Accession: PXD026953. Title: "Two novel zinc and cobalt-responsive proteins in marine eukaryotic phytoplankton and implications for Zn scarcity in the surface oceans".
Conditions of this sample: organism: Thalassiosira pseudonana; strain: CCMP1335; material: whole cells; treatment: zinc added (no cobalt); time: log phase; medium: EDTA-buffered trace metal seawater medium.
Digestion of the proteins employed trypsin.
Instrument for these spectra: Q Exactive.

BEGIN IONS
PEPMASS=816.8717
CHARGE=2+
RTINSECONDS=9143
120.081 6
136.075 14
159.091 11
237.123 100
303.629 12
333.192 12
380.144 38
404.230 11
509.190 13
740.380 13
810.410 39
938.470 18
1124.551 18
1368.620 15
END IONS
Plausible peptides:
#1 TYDEWQATYAAWK (prob. 0.99)
Modified residues: none | Molecular formula: C77H101N17O23 | Calculated mass: 1631.7256 Da | Mass error: +2.0 ppm | Intensity explained: 90% | Cleavages seen: 7 of 12 | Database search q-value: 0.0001 | Measured neutral mass: 1631.729 Da | Order not shown by the fragments: T1-Y2, A7-A10, W12-K13
Labelled peaks: 237.123 a2 | 810.410 y7 | 380.144 b3 | 1124.551 y9 | 938.470 y8 | 1368.620 y11 | 136.075 immonium Y | 509.190 b4 | 333.192 y2 | 159.091 immonium W | 404.230 y3